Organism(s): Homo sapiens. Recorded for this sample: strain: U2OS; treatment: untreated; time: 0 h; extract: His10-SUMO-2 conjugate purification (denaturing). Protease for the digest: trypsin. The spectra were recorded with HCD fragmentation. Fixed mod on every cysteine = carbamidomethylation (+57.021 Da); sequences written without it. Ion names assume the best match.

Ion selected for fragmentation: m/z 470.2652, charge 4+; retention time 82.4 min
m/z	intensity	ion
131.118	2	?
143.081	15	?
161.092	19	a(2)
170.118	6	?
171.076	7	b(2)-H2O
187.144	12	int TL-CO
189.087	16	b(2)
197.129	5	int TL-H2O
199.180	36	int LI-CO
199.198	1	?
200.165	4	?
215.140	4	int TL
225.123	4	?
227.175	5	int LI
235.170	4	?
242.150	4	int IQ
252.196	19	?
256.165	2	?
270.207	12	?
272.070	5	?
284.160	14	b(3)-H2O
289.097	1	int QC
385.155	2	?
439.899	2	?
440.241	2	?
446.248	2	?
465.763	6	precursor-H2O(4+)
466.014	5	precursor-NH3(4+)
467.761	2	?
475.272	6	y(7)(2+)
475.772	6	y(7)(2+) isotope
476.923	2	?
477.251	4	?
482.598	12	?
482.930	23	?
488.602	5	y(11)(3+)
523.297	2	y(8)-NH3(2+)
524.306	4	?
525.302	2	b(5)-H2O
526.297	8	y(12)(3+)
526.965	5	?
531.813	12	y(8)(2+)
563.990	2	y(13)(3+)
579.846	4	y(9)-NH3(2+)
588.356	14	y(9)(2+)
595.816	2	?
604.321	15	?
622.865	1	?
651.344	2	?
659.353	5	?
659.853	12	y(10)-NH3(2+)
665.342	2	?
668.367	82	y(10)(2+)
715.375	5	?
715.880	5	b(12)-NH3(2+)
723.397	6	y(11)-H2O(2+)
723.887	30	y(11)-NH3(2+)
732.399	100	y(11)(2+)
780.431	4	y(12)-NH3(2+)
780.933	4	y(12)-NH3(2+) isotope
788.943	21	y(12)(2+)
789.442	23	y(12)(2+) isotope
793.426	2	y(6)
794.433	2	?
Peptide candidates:
* STLIQCLIRNFTRQK (99%)
Formula: C81H140N26O23S
Monoisotopic mass: 1877.0305 Da
Precursor mass error: +0.6 ppm
Intensity explained: 74%
Backbone bonds with an ion: 8 of 14
From protein: Ribosome biogenesis protein BMS1 homolog (BMS1, Q14692)
Protein's organism: Homo sapiens
Observed mass: 1877.032 Da